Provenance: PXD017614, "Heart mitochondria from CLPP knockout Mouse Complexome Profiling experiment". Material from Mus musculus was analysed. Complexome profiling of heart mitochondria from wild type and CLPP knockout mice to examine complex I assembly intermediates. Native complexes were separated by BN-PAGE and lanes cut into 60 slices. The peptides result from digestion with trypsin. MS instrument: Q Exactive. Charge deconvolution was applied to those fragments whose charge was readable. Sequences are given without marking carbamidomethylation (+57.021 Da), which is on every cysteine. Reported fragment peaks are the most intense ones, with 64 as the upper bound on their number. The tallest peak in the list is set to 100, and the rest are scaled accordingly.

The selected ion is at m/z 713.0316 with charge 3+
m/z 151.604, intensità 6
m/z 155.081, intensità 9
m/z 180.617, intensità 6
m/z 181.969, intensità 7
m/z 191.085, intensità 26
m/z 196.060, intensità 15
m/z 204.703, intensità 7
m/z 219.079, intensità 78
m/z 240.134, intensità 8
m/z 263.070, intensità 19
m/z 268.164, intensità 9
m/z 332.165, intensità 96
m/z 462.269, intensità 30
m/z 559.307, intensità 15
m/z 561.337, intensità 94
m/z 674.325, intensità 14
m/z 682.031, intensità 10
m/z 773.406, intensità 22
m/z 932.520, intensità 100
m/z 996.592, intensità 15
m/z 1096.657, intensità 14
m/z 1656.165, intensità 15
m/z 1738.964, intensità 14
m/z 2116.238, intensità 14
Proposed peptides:
#1 KTESIDVM(ox)DAVGSNIVVSTR (highly likely)
Molecular formula: C88H153N25O34S; Matched intensity: 44%; Bonds covered: 5 of 19; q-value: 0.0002; Observed mass: 2136.073 Da; Stretches of unproven order: K1-I5, D6-V7, M8-V11, G12-I15, V17-R20
Matched peaks: 263.070 = int M(ox)D | 462.269 = y4 | 559.307 = b5 | 561.337 = y5 | 773.406 = b7 | 932.520 = y9